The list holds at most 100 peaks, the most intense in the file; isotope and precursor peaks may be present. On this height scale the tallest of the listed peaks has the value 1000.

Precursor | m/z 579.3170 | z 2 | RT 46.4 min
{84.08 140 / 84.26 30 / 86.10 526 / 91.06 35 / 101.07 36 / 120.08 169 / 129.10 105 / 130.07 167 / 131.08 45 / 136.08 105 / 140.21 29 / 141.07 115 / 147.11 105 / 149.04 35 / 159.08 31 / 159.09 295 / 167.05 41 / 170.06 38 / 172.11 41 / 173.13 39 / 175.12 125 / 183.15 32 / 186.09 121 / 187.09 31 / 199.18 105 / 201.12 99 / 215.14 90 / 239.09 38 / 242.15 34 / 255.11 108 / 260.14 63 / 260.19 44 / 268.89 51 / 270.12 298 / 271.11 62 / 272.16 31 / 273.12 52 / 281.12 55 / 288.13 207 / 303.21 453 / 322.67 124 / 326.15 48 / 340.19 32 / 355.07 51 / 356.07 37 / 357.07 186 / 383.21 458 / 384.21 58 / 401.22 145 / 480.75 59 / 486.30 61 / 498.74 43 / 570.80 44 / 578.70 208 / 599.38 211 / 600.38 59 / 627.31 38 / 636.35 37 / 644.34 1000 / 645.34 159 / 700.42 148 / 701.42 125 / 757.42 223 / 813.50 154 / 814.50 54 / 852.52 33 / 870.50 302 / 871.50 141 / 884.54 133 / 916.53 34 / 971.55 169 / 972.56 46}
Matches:
1. WTLIPEDKR: 99%
Formula: C53H84N14O15 | Mass error: -4.0 ppm | Explained intensity: 58% | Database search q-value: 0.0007 | Observed mass: 1156.619 Da | Specificity: one end was not made by the enzyme
Fragment matches:
- y1, 175.12
- y2, 303.21
- y5, 644.34
- y5++, 322.67
- y6, 757.42
- y7, 870.50
- y8, 971.55
- b2, 288.13
- b3, 401.22
- y5-NH3, 627.31
- b2-H2O, 270.12
- b3-H2O, 383.21
- a2, 260.14
- prec-NH3++, 570.80
- int TL, 215.14
- int IPE, 340.19
- imm. K-NH3, 84.08
- imm. L/I, 86.10
- imm. W, 159.09
- b3-H2O 13C, 384.21
- y5 13C, 645.34
- y7 13C, 871.50

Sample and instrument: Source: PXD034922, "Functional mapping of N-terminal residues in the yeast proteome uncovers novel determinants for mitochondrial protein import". Species: Saccharomyces cerevisiae. Cleavage enzyme: trypsin. Mass spectrometer: Q Exactive. Fragmentation method: HCD.